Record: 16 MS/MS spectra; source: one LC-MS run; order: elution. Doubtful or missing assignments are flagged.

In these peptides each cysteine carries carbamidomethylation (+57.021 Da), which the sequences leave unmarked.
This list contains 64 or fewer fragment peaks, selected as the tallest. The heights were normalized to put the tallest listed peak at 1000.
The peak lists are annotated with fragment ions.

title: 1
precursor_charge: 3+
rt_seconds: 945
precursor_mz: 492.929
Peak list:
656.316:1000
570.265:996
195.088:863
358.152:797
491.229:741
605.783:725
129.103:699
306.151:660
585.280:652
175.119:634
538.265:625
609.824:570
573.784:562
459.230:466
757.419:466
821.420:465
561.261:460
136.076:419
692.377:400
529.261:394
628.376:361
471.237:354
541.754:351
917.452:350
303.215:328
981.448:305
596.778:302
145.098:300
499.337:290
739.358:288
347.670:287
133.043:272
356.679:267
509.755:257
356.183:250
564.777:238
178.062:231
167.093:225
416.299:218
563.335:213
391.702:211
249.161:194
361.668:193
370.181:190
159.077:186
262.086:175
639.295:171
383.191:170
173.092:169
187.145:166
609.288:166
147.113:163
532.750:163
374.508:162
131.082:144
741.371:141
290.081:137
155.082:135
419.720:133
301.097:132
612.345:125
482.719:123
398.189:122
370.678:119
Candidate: unknown
Several fragments fit a peptide of similar m/z: GHYLNATAGTCEEM[+15.9949]IKR (4+, m/z 492.48): y1 175.119, b2 195.088, y2 303.215, b3 358.152, y3 416.299, b4 471.237, y4 563.335, b5 585.280, b6 656.316, y5 692.377, y6 821.420, y7 981.448

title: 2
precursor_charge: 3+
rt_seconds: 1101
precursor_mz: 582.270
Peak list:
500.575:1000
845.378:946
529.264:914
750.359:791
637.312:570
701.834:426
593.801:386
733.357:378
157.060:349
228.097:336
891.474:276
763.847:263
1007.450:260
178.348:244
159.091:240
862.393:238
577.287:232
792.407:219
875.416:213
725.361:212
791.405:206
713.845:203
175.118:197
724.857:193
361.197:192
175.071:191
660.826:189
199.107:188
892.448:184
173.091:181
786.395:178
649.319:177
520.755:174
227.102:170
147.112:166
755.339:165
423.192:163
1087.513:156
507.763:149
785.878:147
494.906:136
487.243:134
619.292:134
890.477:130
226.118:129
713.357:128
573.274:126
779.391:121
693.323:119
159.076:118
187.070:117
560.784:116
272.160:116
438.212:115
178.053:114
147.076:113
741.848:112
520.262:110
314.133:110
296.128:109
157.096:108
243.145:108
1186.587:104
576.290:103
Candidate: no confident match

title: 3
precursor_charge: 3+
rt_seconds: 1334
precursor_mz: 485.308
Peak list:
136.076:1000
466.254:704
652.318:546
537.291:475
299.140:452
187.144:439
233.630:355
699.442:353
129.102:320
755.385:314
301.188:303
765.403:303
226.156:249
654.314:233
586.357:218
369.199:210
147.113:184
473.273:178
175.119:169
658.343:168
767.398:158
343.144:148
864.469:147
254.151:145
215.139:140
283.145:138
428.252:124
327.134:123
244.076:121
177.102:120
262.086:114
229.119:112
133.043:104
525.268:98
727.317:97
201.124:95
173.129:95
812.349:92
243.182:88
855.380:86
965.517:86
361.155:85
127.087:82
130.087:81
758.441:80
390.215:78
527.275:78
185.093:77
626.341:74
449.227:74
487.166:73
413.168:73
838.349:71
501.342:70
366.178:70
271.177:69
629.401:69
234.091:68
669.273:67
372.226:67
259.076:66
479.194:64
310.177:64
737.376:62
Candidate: none found
Several fragments fit a peptide of similar m/z: YYCTVIDAPGHR (3+, m/z 484.56): y1 175.119, b2 327.134, y3 369.199, y4 466.254, b3 487.166, y5 537.291, y6 652.318, y7 765.403, y8 864.469, y9 965.517

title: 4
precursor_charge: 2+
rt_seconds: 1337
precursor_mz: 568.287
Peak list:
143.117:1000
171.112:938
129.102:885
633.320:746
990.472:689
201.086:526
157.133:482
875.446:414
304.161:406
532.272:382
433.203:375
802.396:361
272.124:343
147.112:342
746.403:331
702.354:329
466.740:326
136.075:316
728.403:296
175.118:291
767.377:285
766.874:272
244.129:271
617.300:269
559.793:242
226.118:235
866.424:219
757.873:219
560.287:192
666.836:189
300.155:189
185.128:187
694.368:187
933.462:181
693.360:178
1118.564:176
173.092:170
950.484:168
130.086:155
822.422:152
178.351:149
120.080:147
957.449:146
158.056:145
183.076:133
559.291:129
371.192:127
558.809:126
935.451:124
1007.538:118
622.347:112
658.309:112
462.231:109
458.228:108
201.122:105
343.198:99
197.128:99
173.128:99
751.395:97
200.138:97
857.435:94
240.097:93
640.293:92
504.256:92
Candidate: no confident match

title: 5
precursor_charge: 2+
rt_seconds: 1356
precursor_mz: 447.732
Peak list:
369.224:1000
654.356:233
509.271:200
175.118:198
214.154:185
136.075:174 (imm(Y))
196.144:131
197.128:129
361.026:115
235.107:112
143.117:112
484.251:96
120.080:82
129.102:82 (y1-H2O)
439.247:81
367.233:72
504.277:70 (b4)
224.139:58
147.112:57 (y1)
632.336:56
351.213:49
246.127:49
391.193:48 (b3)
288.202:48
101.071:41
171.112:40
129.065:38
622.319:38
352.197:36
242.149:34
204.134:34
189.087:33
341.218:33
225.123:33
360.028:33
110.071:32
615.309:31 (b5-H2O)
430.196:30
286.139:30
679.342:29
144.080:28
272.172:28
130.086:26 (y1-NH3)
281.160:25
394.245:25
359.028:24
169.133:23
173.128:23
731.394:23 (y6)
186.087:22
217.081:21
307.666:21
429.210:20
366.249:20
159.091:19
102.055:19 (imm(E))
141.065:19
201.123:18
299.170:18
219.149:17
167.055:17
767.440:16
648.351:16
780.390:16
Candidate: YNIIEDK
P(correct): 0.30
Also possible: another sequence or form, 0.70
Further peaks fit a co-eluting peptide: QIGIDPPR (2+, m/z 448.25): y1 175.118, b2 242.149, y2 272.172, b3 299.170, y3 369.224, y4 484.251, y6 654.356, y7 767.440

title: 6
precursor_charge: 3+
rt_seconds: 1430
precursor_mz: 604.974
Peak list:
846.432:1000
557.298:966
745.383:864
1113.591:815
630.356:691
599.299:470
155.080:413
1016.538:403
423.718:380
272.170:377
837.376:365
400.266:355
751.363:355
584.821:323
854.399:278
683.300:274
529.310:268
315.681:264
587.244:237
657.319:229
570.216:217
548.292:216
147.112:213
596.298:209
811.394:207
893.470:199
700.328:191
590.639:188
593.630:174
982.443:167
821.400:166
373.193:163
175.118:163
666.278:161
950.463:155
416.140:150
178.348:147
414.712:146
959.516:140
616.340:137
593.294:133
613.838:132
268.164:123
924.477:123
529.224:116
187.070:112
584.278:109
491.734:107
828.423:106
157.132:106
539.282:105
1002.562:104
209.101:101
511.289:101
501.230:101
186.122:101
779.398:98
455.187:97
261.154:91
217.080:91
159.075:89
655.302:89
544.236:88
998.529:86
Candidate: not identified

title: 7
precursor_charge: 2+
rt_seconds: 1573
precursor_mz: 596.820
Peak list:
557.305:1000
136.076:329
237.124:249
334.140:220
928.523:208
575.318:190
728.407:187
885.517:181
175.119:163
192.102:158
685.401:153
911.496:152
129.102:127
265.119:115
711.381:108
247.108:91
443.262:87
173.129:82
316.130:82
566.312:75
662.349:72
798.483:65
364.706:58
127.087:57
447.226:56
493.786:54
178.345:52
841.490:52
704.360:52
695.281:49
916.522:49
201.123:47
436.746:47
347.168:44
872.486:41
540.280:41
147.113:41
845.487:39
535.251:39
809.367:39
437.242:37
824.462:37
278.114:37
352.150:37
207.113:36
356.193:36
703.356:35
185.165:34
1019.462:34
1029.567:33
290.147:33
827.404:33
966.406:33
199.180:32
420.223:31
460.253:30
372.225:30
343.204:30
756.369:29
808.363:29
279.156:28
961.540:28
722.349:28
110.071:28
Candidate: no peptide assigned

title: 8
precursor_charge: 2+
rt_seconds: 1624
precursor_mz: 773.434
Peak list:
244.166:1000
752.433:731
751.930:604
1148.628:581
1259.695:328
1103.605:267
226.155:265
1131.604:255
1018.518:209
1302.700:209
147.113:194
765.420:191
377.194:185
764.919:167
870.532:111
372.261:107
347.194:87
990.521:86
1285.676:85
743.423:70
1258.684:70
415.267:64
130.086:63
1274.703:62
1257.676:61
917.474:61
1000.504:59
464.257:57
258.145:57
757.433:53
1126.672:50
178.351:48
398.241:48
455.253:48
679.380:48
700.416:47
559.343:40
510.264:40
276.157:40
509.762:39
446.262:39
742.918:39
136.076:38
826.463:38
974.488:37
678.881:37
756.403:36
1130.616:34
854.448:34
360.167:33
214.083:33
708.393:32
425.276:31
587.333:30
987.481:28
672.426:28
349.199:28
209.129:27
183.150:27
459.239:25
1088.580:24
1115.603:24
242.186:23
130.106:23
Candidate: no confident match

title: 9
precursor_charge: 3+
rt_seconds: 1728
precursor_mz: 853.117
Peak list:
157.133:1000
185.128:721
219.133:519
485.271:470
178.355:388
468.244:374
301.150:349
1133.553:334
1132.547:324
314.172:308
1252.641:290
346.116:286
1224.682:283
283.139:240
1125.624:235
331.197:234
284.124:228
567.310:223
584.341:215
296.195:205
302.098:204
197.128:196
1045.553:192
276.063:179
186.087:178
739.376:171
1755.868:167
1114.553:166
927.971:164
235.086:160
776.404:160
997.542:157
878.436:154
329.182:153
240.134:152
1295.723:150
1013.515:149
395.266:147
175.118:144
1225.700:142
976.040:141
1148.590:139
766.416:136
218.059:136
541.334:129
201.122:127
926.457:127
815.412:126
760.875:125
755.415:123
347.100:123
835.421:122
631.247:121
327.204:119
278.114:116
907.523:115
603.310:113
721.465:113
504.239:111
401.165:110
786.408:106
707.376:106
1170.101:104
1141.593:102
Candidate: no peptide assigned

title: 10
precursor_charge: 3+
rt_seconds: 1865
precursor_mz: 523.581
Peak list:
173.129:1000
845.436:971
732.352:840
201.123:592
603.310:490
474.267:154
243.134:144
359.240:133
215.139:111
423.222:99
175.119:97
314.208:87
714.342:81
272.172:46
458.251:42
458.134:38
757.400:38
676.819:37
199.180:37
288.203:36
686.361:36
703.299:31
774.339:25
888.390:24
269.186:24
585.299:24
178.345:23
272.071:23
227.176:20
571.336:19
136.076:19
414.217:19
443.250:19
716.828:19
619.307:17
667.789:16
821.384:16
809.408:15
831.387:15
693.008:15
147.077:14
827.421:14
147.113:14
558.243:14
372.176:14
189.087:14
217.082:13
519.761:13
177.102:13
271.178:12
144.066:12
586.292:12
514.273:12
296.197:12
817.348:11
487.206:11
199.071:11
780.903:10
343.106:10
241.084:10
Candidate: no reliable match
Several fragments fit a peptide of similar m/z: SLLEEDAIR (2+, m/z 523.28): y1 175.119, b2 201.123, y2 288.203, b3 314.208, y3 359.240, b4 443.250, y4 474.267, y5 603.310, y6 732.352, y7 845.436

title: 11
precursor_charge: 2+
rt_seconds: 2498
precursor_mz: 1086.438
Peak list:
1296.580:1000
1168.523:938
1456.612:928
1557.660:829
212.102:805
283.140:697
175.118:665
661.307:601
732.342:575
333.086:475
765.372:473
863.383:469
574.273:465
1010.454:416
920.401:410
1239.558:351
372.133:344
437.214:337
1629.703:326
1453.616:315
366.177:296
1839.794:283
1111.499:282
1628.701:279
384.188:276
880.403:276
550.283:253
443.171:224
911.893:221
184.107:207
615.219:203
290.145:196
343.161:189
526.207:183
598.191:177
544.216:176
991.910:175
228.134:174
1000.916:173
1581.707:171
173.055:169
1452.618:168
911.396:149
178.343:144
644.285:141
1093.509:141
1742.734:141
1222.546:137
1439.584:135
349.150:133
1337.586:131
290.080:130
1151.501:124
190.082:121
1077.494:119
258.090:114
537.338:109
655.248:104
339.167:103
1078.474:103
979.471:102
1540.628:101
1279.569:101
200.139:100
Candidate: not identified

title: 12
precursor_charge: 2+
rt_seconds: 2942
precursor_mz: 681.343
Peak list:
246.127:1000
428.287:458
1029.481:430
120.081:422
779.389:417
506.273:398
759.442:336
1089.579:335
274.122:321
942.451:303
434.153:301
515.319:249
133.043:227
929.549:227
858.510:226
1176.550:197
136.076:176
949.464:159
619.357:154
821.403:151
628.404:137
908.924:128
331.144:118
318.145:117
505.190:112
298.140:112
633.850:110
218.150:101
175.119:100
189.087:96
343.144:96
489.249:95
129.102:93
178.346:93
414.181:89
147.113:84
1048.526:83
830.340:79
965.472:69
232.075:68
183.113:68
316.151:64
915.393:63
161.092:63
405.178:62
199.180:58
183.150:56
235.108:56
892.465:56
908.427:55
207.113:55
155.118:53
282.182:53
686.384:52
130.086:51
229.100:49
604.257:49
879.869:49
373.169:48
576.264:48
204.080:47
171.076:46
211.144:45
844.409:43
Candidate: no reliable match
Several fragments fit a peptide of similar m/z: CLCAVMLSPLAK (2+, m/z 681.85): y1 147.113, y2 218.150, b2 274.122, y4 428.287, b3 434.153, b4 505.190, y5 515.319, b5 604.257, y6 628.404, y7 759.442, y8 858.510, y9 929.549, y10 1089.579

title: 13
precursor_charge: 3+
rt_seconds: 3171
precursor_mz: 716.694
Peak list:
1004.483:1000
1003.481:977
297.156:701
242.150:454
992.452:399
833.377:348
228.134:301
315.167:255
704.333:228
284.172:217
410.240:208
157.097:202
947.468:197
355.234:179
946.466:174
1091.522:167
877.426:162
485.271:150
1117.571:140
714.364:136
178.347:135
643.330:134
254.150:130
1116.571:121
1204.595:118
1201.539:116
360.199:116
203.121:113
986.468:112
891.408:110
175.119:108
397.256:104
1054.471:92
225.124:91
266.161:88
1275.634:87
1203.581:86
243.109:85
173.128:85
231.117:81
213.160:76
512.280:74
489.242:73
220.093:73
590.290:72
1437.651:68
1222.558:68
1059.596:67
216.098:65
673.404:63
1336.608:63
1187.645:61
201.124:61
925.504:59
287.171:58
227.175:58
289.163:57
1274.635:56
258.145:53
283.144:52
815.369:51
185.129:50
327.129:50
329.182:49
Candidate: unidentified
Several fragments fit a peptide of similar m/z: IQLLNQTNMVDYAMDIHK (3+, m/z 716.36): b2 242.150, y2 284.172, b3 355.234, y3 397.256, y4 512.280, y6 714.364, y7 877.426, b8 925.504, y8 992.452, y9 1091.522, y10 1222.558, y11 1336.608, y12 1437.651

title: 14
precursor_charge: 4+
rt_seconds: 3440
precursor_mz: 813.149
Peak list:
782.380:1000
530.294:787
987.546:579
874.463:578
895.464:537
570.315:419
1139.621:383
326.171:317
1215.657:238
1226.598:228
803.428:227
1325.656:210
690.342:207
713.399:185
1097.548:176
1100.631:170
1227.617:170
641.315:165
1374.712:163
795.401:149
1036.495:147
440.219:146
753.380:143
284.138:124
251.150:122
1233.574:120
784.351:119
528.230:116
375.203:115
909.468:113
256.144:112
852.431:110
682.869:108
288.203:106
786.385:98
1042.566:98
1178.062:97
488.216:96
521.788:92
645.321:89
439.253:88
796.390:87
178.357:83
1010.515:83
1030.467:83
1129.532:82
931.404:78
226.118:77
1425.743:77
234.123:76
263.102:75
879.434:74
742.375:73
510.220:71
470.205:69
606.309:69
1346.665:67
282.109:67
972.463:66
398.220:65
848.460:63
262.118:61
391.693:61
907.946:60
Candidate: no peptide assigned

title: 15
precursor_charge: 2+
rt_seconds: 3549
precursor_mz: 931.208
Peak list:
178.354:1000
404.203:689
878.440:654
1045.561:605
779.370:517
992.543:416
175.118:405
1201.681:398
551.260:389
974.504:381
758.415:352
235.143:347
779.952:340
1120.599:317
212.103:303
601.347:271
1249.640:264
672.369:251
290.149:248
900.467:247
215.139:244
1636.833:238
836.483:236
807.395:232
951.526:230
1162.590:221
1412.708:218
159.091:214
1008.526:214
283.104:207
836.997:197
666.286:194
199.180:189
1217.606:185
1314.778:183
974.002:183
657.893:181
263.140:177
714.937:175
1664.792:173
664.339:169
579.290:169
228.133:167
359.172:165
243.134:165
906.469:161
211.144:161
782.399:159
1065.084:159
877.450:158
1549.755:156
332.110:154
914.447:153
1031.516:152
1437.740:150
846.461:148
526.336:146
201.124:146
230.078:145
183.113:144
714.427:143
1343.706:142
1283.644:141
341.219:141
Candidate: no peptide assigned

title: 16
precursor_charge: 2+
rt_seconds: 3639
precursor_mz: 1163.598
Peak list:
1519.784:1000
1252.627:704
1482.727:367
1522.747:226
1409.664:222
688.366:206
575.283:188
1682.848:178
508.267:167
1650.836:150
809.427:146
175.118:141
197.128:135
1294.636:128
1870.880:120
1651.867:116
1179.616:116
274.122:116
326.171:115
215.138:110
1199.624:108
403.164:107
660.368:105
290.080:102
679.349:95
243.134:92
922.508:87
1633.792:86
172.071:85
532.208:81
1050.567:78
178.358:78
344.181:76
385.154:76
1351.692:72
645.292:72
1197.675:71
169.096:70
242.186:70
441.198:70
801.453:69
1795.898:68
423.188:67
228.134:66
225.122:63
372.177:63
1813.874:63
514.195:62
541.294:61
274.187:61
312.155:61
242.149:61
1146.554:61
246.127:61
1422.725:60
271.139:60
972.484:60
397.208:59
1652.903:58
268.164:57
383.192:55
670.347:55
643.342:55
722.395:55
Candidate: unidentified

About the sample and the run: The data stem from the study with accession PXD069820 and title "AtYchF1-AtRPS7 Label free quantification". The sample was sourced from Arabidopsis thaliana. Label-free proteomics of Arabidopsis seedlings overexpressing AtYchF1 or AtRPS7 in their respective knockdown mutant backgrounds. Lines expressing interaction-deficient mutant forms are included to assess the functional significance of the YchF1–RPS7 interaction, with Columbia wild type as a control. Sample conditions: material: whole seedlings; time: 11 days old. Peptides were generated by digestion with trypsin. Fragment spectra were generated by HCD and measured on Orbitrap Fusion Lumos.